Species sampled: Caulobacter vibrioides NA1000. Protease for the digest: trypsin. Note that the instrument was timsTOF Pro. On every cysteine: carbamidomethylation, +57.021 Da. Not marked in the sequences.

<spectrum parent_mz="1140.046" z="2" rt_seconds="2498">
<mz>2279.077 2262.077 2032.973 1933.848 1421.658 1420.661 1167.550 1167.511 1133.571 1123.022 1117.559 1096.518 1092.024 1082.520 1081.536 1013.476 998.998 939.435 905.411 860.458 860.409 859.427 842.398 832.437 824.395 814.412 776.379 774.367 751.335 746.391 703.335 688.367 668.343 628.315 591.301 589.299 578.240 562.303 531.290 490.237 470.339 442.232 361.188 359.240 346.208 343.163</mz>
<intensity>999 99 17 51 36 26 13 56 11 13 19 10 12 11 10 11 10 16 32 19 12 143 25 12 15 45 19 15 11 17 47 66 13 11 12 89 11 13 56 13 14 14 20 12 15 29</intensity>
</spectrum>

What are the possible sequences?
VFVGGEVGNPGVFDMAGDGDALR - 99%

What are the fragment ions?
343.163 internal VGGE, 346.208 b3, 359.240 y3, 361.188 internal FVGG, 531.290 y5, 589.299 b6, 628.315 y6-H2O, 688.367 b7, 703.335 y7, 774.367 y8, 842.398 b9-NH3, 859.427 b9, 905.411 y9, 1167.511 y11, 1420.661 y14, 1421.658 y14 isotope, 1933.848 y20, 2032.973 y21, 2279.077 precursor

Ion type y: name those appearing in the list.
y3, y5, y7, y8, y9, y11, y14, y20 and y21.

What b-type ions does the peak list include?
b3, b6, b7 and b9.

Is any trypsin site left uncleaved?
None were missed.